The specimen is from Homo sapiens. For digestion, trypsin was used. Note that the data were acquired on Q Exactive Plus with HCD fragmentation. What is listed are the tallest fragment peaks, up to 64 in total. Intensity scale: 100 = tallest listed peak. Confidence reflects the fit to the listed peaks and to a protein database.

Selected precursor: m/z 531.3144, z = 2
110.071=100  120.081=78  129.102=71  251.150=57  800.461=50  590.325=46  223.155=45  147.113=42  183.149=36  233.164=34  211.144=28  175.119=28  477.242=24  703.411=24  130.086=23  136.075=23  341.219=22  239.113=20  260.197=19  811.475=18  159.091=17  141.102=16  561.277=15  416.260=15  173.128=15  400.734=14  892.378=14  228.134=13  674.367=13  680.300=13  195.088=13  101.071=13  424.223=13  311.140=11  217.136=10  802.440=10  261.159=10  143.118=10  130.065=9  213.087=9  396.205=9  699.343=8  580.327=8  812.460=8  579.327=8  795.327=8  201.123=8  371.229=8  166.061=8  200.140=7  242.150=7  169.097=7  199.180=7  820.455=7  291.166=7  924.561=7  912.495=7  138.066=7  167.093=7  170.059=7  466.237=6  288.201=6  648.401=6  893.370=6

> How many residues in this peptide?
8 amino acid residues.

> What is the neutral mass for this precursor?
Result 1060.614 Da; calc: (m/z − 1.00728) × 2.

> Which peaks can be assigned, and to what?
147.113 -> y1+ +K | 260.197 -> y2+ +L | 648.401 -> y5+ +FLQ | 811.475 -> y6+ +Y | 924.561 -> y7+ +L | 251.150 -> b2+ +HL | 561.277 -> b4+ +YF | 674.367 -> b5+ +L | 802.440 -> b6+ +Q | 129.102 -> y1-H2O+ | 130.086 -> y1-NH3+ | 371.229 -> y3-NH3+ | 396.205 -> b3-H2O+ | 223.155 -> a2+ | 424.223 -> internal-LYF | 101.071 -> Q immonium | 110.071 -> H immonium | 120.081 -> F immonium | 136.075 -> Y immonium

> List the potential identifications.
HLYFLQLK 99%

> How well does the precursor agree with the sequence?
Theoretical m/z = 531.3108, thus error = +6.9 ppm.

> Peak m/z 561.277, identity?
The identity of the m/z 561.277 peak is b4+: the first 4 residues (HLYF), charge 1+.

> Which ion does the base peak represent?
The peak at m/z 110.071 is assigned to H immonium, which represents the immonium ion of histidine.